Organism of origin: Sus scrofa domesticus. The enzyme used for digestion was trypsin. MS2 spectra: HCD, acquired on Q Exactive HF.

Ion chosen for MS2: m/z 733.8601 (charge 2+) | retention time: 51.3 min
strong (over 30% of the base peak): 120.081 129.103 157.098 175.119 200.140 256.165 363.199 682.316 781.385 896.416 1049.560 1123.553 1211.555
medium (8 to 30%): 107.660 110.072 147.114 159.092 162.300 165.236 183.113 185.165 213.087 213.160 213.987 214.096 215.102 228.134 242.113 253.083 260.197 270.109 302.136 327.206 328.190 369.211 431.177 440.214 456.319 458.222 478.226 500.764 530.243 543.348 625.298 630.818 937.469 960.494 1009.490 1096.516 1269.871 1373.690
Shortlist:
1) (carb)-LVDSLDVGFDTSR 85%
2) anything else 15%
Modified residues: carbamylation on the N-terminus
Formula: C62H99N17O24
Calculated monoisotopic mass: 1465.7049 Da
Precursor error: +0.5 ppm
Matched intensity: 55%
Bond coverage: 10 of 12
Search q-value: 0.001
Measured neutral mass: 1465.706 Da
Order not shown by the fragments: D3-S4, T11-S12
Peak annotations:
| m/z | ion |
|---|---|
| 120.08 | imm F |
| 129.10 | a1 |
| 157.10 | b1 |
| 175.12 | y1 |
| 215.10 | internal-VD |
| 256.17 | b2 |
| 302.14 | internal-VDS |
| 363.20 | y3 |
| 431.18 | internal-DSLD |
| 440.21 | b4-H2O |
| 458.22 | b4 |
| 478.23 | y4 |
| 625.30 | y5 |
| 682.32 | y6 |
| 781.39 | y7 |
| 896.42 | y8 |
| 1009.49 | y9 |
| 1211.56 | y11 |